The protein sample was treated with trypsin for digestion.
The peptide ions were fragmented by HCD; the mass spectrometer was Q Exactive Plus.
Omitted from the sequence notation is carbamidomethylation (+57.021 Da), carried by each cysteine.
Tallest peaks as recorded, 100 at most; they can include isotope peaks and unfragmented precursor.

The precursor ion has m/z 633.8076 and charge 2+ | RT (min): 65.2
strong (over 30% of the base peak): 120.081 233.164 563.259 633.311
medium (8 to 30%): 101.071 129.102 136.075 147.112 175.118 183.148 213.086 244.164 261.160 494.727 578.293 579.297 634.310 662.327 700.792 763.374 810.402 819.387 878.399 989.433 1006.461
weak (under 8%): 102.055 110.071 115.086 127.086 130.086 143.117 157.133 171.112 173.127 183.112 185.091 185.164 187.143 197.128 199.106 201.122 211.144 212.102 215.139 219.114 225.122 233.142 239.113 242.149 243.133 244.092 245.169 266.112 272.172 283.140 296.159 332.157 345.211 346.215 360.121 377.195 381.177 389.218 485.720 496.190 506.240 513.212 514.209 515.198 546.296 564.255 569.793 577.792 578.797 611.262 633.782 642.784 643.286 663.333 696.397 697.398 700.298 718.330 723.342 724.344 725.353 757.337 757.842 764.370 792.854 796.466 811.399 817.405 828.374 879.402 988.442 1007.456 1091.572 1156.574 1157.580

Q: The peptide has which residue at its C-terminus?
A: Arginine, symbol R.

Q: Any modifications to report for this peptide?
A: No.

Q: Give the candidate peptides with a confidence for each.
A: FLQDTVGEMAR (90%)

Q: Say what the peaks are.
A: 101.071 immonium Q, 102.055 immonium E, 120.081 immonium F, 175.118 y1, 233.164 a2, 261.160 b2, 377.195 y3, 389.218 b3, 494.727 y9-H2O²⁺, 506.240 y4, 563.259 y5, 662.327 y6, 663.333 y6 iso1, 763.374 y7, 878.399 y8, 879.402 y8 iso1, 988.442 y9-H2O, 989.433 y9-NH3, 1006.461 y9, 1007.456 y9 iso1